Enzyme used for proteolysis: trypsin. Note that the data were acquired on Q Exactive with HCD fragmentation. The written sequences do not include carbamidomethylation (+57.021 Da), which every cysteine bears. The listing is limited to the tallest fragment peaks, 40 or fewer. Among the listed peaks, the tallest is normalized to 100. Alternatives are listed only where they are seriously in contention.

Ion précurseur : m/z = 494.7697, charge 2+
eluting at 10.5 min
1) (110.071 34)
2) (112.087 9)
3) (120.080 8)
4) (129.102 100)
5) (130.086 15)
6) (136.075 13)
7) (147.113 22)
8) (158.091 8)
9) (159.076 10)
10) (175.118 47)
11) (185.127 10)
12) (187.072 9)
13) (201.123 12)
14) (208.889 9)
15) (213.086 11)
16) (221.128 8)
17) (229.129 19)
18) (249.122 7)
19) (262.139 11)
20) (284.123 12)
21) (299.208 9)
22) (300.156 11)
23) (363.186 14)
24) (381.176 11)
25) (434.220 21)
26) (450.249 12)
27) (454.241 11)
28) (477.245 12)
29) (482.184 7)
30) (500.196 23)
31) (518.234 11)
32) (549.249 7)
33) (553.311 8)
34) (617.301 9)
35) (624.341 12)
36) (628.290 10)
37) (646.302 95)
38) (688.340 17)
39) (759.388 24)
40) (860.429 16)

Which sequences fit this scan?
1) KTIPDATDK | 99%

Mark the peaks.
y(1) 147.113; y(2) 262.139; y(3) 363.186; y(4) 434.220; y(5) 549.249; y(6) 646.302; y(7) 759.388; y(8) 860.429; y(1)-H2O 129.102; y(1)-NH3 130.086; y(6)-H2O 628.290; PDA internal 284.123; PDATD internal 500.196

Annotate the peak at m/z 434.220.
The signal at m/z 434.220 corresponds to y(4), namely the last 4 residues (ATDK), charge 1+.